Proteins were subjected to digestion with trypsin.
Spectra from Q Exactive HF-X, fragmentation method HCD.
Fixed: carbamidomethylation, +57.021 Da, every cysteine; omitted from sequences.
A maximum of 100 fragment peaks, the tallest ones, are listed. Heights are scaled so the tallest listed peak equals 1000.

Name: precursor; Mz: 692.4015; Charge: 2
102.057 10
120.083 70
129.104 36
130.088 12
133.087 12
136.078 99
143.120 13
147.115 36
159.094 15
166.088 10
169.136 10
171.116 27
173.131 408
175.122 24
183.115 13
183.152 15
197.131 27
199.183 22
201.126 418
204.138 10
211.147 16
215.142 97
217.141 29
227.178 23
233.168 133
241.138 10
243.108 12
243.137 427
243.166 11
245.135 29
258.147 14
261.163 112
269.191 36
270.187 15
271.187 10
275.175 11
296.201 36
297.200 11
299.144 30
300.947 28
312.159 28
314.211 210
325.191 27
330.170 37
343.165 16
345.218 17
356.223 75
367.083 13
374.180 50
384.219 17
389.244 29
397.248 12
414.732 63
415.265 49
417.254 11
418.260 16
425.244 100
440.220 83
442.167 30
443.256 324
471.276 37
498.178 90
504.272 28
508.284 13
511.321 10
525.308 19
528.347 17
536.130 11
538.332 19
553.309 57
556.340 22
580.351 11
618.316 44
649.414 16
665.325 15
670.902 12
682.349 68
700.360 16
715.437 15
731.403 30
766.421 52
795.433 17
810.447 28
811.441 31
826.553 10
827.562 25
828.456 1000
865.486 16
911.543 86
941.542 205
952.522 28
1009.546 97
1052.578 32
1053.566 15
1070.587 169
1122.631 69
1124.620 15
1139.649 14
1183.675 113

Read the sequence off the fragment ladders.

The precursor appears at m/z 692.4015 with charge 2+; its neutral mass is 1382.788 Da.

With water plus a proton (19.018) as the starting point, the y ladder from the C-terminus reads:
y1 147.115: +128.097 = K
y3 389.244: +242.129 = maybe E + L/I, or K + N; order not shown
y4 504.272: +115.028 = D
y5 618.316: +114.044 = N
y6 731.403: +113.087 = L/I
y7 828.456: +97.053 = P
y8 941.542: +113.086 = L/I
y9 1070.587: +129.045 = E
y10 1183.675: +113.088 = L/I
Subtract the last y ion from the whole peptide (MH+): 200.12 = maybe L/I + S, or T + V; order not shown

From a start of one proton (1.007), the b ions read from the N-terminal end:
b2 201.126: +200.119 = maybe L/I + S, or T + V; order not shown
b3 314.211: +113.085 = L/I
b4 443.256: +129.045 = E
b5 556.340: +113.084 = L/I

Partial sequence: [200.119]LELPLND[242.129]K. Any L could be I.

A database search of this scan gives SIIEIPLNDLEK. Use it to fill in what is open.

- SI: calculated 200.116, observed 200.119
- LE: calculated 242.127, observed 242.129
Total: 1382.766 Da calculated, 1382.788 Da from the precursor.

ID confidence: 0.99
Explained peaks: 102.057 (Imm-E); 129.104 (y1-H2O); 130.088 (y1-NH3); 147.115 (y1); 173.131 (a2); 183.115 (b2-H2O); 183.152 (int(IP-CO)); 199.183 (int(II-CO)); 201.126 (b2); 211.147 (int(IP)); 215.142 (int(IE-CO)); 227.178 (int(II)); 243.137 (int(IE)); 258.147 (y2-H2O); 296.201 (b3-H2O); 314.211 (b3); 325.191 (int(PLN)); 343.165 (int(LND)); 356.223 (int(IIE)); 389.244 (y3); 414.732 (y7++); 425.244 (b4-H2O); 440.220 (int(PLND)); 443.256 (b4); 471.276 (y8++); 504.272 (y4); 528.347 (a5); 538.332 (b5-H2O); 553.309 (int(PLNDL)); 556.340 (b5); 618.316 (y5); 682.349 (int(PLNDLE)); 731.403 (y6); 810.447 (y7-H2O); 828.456 (y7); 941.542 (y8); 1052.578 (y9-H2O); 1053.566 (y9-NH3); 1070.587 (y9); 1183.675 (y10)